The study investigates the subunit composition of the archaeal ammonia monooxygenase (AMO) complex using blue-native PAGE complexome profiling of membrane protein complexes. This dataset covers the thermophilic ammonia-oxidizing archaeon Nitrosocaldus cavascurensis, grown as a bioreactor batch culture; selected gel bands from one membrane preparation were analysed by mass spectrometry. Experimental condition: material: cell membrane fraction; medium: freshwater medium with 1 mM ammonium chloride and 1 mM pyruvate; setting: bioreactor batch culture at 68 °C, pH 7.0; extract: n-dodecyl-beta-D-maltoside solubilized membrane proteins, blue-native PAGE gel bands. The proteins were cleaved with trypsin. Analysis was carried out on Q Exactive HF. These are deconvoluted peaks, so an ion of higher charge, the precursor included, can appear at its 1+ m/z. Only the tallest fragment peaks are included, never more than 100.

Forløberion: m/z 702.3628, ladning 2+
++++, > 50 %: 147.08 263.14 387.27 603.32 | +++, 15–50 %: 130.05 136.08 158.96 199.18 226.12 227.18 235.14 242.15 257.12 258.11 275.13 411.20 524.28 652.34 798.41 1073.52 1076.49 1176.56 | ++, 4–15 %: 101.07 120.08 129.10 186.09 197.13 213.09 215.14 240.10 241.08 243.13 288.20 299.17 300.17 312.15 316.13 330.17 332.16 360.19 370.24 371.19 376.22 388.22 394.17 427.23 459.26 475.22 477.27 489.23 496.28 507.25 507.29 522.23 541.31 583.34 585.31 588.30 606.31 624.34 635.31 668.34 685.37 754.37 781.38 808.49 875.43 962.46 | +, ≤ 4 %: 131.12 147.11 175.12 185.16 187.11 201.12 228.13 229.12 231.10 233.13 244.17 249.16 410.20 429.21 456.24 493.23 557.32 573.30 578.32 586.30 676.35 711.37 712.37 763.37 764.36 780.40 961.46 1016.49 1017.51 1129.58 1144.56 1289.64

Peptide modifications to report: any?
No, none.

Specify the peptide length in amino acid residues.
Its length is 12 residues.

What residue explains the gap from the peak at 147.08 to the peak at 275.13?
Gap 128.05: glutamine (Q), residue mass 128.06.

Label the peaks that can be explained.
y(1) +Q: 147.08
y(2) +Q: 275.13
y(3) +L: 388.22
y(5) +GQ: 573.30
y(7) +PQ: 798.41
b(2) +VY: 263.14
b(3) +L: 376.22
b(4) +T: 477.27
b(5) +E: 606.31
b(9): 1016.49
b(10) +L: 1129.58
y(1)-NH3: 130.05
y(2)-H2O: 257.12
y(2)-NH3: 258.11
y(3)-NH3: 371.19
y(7)-NH3: 781.38
b(4)-H2O: 459.26
b(5)-H2O: 588.30
a(2): 235.14
a(5): 578.32
internal-GQL: 299.17
internal-PQGQ: 411.20
internal-QGQL: 427.23
internal-PQGQL: 524.28
internal-PQGQLQ: 652.34
imm. Q: 101.07
imm. Y: 136.08

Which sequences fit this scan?
VYLTEPQGQLQQ
Match probability: 0.99

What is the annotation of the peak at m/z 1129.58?
m/z 1129.58: b(10), the first 10 residues (VYLTEPQGQL), charge 1+.